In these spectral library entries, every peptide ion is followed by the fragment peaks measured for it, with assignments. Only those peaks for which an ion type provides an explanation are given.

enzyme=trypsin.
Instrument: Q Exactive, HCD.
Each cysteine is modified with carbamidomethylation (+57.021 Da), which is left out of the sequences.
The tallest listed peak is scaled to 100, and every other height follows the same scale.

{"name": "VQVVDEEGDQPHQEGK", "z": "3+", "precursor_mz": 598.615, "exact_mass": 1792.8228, "peaks": {"129.103": [15.9, "y1-H2O+"],"130.087": [7.1, "y1-NH3+"],"147.113": [19.2, "y1+"],"200.138": [13.7, "a2+"],"204.135": [17.0, "y2+"],"211.108": [26.9, "b2-NH3+"],"228.135": [100.0, "b2+"],"314.171": [6.9, "internal-VVD"],"327.204": [21.3, "b3+"],"333.177": [7.5, "y3+"],"344.146": [6.5, "internal-VDE"],"374.120": [9.1, "internal-DEE"],"461.236": [13.4, "y4+"],"498.231": [7.2, "y9++"],"618.268": [6.5, "y11-H2O++"],"684.786": [29.2, "y12++"],"695.348": [54.2, "y6+"],"734.322": [20.4, "y13++"],"783.856": [19.1, "y14++"],"806.385": [12.6, "y7-NH3+"],"823.408": [9.1, "y7+"],"938.430": [7.2, "y8+"],"995.456": [31.2, "y9+"],"1124.498": [16.1, "y10+"],"1253.531": [6.5, "y11+"],"1368.570": [20.1, "y12+"]}}
Assignment confidence: 99%

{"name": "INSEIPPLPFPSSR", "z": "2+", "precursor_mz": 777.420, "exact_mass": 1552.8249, "peaks": {"102.055": [7.0, "E immonium"],"120.081": [32.0, "F immonium"],"175.119": [14.0, "y1+"],"183.150": [8.4, "internal-IP-CO"],"200.140": [9.6, "a2+"],"202.082": [6.3, "internal-NS"],"211.144": [6.6, "internal-IP"],"217.082": [4.9, "internal-SE"],"228.135": [21.1, "b2+"],"297.157": [7.6, "b3-H2O+"],"315.165": [10.5, "b3+"],"330.166": [5.1, "internal-SEI"],"331.124": [9.2, "internal-NSE"],"426.198": [11.6, "b4-H2O+"],"444.210": [21.2, "b4+"],"499.278": [46.0, "y9++"],"690.357": [15.6, "y6+"],"883.465": [5.0, "y8-NH3+"],"900.494": [9.8, "y8+"],"997.548": [100.0, "y9+"],"1326.717": [7.8, "y12+"]}}
Assignment confidence: 99%

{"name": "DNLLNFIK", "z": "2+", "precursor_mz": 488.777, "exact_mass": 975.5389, "peaks": {"120.081": [56.0, "F immonium"],"129.102": [37.4, "y1-H2O+"],"130.086": [39.4, "y1-NH3+"],"147.113": [66.6, "y1+"],"202.083": [19.9, "a2+"],"212.067": [16.1, "b2-H2O+"],"213.051": [17.7, "b2-NH3+"],"230.077": [100.0, "b2+"],"260.197": [43.5, "y2+"],"341.222": [7.1, "internal-NLL"],"343.165": [6.3, "b3+"],"375.203": [36.8, "internal-LNF"],"407.267": [21.2, "y3+"],"521.308": [62.7, "y4+"],"634.393": [57.9, "y5+"],"747.475": [41.9, "y6+"]}}
Assignment confidence: 95%

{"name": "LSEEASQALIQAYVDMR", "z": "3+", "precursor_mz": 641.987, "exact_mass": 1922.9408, "peaks": {"101.072": [19.7, "Q immonium"],"102.055": [4.9, "E immonium"],"136.076": [23.5, "Y immonium"],"172.108": [2.8, "internal-QA-CO"],"173.129": [10.2, "a2+"],"175.120": [12.9, "y1+"],"183.113": [5.0, "b2-H2O+"],"199.181": [7.9, "internal-LI-CO"],"200.103": [6.6, "internal-QA"],"201.123": [11.7, "b2+"],"216.098": [5.1, "internal-SQ"],"217.081": [4.4, "internal-SE"],"227.176": [2.8, "internal-LI"],"242.150": [18.2, "internal-IQ"],"287.135": [8.4, "internal-ASQ"],"289.132": [2.7, "y2-NH3+"],"306.160": [95.0, "y2+"],"312.155": [5.4, "b3-H2O+"],"313.188": [5.8, "internal-QAL"],"330.131": [4.7, "internal-EEA"],"358.174": [5.3, "internal-ASQA"],"400.219": [2.7, "internal-SQAL"],"404.161": [6.2, "y3-NH3+"],"417.163": [6.7, "internal-SEEA"],"421.186": [18.3, "y3+"],"432.705": [14.3, "y7-H2O++"],"459.209": [5.5, "b4+"],"520.256": [24.7, "y4+"],"530.246": [8.0, "b5+"],"599.267": [2.8, "b6-H2O+"],"683.319": [61.9, "y5+"],"727.326": [8.3, "b7-H2O+"],"745.338": [15.2, "b7+"],"754.356": [93.5, "y6+"],"798.362": [25.4, "b8-H2O+"],"816.374": [57.3, "b8+"],"864.401": [10.1, "y7-H2O+"],"865.387": [28.9, "y7-NH3+"],"882.415": [100.0, "y7+"],"911.452": [15.5, "b9-H2O+"],"929.460": [23.1, "b9+"],"995.499": [42.4, "y8+"],"1108.589": [12.1, "y9+"],"1179.629": [5.0, "y10+"]}}
Assignment confidence: 99%

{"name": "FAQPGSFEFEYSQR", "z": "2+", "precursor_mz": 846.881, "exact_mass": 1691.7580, "peaks": {"101.072": [47.1, "Q immonium"],"120.081": [21.9, "F immonium"],"136.075": [4.7, "Y immonium"],"155.081": [4.0, "internal-PG"],"175.119": [8.7, "y1+"],"191.118": [12.9, "a2+"],"219.113": [21.2, "b2+"],"242.112": [3.4, "internal-PGS"],"277.119": [3.2, "internal-FE"],"347.172": [15.1, "b3+"],"390.209": [5.3, "y3+"],"553.274": [8.7, "y4+"],"664.794": [4.2, "y11-H2O++"],"665.296": [7.1, "y5-NH3+"],"673.806": [42.2, "y11++"],"682.316": [8.3, "y5+"],"728.830": [23.0, "y12-H2O++"],"829.386": [17.2, "y6+"],"958.432": [15.2, "y7+"],"1105.497": [12.2, "y8+"],"1192.529": [13.1, "y9+"],"1249.552": [11.5, "y10+"],"1346.605": [100.0, "y11+"]}}
Assignment confidence: 90%